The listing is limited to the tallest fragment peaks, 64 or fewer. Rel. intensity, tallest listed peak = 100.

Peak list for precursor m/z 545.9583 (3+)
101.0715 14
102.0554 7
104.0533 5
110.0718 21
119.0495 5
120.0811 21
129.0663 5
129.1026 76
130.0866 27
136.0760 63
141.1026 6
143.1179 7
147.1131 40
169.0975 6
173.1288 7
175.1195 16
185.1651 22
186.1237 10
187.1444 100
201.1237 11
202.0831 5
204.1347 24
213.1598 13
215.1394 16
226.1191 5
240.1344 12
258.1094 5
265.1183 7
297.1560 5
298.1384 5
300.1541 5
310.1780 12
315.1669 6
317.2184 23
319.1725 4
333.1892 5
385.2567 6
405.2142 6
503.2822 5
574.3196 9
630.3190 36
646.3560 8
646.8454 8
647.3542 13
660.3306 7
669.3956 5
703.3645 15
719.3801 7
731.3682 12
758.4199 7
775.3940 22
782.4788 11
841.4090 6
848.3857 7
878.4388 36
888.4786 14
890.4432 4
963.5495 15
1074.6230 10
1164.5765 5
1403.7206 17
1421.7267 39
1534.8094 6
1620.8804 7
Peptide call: TIEKFEK(+57.02)EAADIGK - probable
Modified residues: carbamidomethylation on K7 | Molecular formula: C72H118N18O25 | Calculated monoisotopic mass: 1634.8516 Da | Precursor mass error: +0.9 ppm | Intensity explained: 53% | Backbone bonds with an ion: 11 of 13 | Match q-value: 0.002 | From protein: Elongation factor 1-alpha 1 (TEF1, P86934) | Position in protein: 38-51 | Organism: Trypanosoma brucei
Peaks accounted for: 147.1131 is y1, 204.1347 is y2, 317.2184 is y3, 503.2822 is y5, 574.3196 is y6, 703.3645 is y7, 888.4786 is y8, 646.8454 is y11^2+, 1421.7267 is y12, 1534.8094 is y13, 215.1394 is b2, 310.1780 is b5^2+, 660.3306 is b11^2+, 129.1026 is y1-H2O, 130.0866 is y1-NH3, 186.1237 is y2-H2O, 1403.7206 is y12-H2O, 731.3682 is b6-NH3, 187.1444 is a2, 258.1094 is internal-AAD, 297.1560 is internal-EK(+57.02)-H2O, 300.1541 is internal-ADI, 315.1669 is internal-EK(+57.02), 405.2142 is internal-EKF, 102.0554 is immonium E, 120.0811 is immonium F

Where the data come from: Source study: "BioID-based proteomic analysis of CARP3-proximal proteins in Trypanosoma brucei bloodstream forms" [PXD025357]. In terms of species, the sample is from Trypanosoma brucei. The sample: material: cells; time: bloodstream form. The protease used was trypsin. Spectra from Q Exactive. Fragment m/z values are singly charged equivalents where a charge could be assigned, and as recorded otherwise.